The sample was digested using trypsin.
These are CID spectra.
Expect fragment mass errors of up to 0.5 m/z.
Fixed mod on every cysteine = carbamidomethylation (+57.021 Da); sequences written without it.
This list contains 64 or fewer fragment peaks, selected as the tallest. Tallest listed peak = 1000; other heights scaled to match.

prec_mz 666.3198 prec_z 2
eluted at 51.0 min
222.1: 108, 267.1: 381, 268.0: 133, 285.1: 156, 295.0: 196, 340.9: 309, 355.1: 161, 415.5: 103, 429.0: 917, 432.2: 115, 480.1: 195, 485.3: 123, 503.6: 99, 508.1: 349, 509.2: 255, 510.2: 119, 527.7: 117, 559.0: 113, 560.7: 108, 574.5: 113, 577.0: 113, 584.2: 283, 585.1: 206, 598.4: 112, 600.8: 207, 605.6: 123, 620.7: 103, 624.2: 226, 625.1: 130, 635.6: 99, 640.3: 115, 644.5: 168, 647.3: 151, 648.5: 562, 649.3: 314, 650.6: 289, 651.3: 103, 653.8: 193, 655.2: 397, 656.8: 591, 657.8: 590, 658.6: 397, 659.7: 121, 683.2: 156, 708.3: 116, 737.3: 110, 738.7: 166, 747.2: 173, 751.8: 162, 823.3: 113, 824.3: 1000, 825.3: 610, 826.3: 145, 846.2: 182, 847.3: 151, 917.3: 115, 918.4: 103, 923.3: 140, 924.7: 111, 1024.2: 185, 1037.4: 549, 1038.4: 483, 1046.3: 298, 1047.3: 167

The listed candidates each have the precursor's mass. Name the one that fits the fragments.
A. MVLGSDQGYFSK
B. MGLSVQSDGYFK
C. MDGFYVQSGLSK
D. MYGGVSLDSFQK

D, that is, MYGGVSLDSFQK.

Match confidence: 99%
Assignments:
m/z 267.1: a2
m/z 295.0: b2
m/z 480.1: a5
m/z 508.1: b5
m/z 509.2: y4
m/z 600.8: y11^2+
m/z 624.2: y5
m/z 708.3: b7
m/z 737.3: y6
m/z 823.3: b8
m/z 824.3: y7
m/z 825.3: y7 iso1
m/z 923.3: y8
m/z 1037.4: y10